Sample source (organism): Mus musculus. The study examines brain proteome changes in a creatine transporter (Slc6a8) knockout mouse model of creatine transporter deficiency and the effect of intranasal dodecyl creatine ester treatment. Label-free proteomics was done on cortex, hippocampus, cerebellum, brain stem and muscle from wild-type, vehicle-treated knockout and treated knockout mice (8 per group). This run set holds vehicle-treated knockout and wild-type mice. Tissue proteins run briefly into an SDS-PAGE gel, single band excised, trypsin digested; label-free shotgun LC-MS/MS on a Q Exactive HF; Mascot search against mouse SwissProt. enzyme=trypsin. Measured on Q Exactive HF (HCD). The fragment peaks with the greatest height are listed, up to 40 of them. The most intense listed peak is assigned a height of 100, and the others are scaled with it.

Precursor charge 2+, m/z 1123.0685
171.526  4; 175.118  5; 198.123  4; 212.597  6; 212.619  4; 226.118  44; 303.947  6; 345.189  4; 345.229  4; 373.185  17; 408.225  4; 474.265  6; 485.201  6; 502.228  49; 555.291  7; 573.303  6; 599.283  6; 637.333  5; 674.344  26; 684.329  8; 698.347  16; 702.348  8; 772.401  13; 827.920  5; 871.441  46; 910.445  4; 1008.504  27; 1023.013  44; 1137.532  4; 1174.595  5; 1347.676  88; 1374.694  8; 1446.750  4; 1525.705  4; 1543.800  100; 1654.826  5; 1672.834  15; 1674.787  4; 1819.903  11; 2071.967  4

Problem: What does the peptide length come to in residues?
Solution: The peptide has 19 residues.

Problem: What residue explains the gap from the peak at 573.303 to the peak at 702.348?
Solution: With a residue mass of 129.043, glutamate (E) matches the gap of 129.045.

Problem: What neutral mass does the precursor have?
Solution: A neutral mass of 2244.122 Da follows from (m/z − 1.00728) × 2.

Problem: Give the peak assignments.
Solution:
y(1)+ +R: 175.118
y(3)+ +VA: 345.229
y(4)+ +E: 474.265
y(5)+ +Y: 637.333
y(7)+ +PH: 871.441
y(8)+ +H: 1008.504
y(9)+ +E: 1137.532
y(11)+ +PL: 1347.676
y(11)++: 674.344
y(12)+ +V: 1446.750
y(13)+ +P: 1543.800
y(13)++: 772.401
y(14)+ +E: 1672.834
y(15)+ +F: 1819.903
y(15)++: 910.445
y(17)++ +PQ: 1023.013
b(5)+: 573.303
b(6)+ +E: 702.348
b(12)+: 1374.694
y(14)-H2O+: 1654.826
y(14)-H2O++: 827.920
b(4)-H2O+: 408.225
b(5)-H2O+: 555.291
b(6)-H2O+: 684.329
int. PQ-CO: 198.123
int. PQ: 226.118
int. PQF: 373.185
int. PQFE: 502.228
int. PQFEP: 599.283
int. PQFEPV: 698.347

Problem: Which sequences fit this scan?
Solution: SLPQFEPVPLEHPHYEVAR
Confidence in the match: high, 99%
Runners-up: none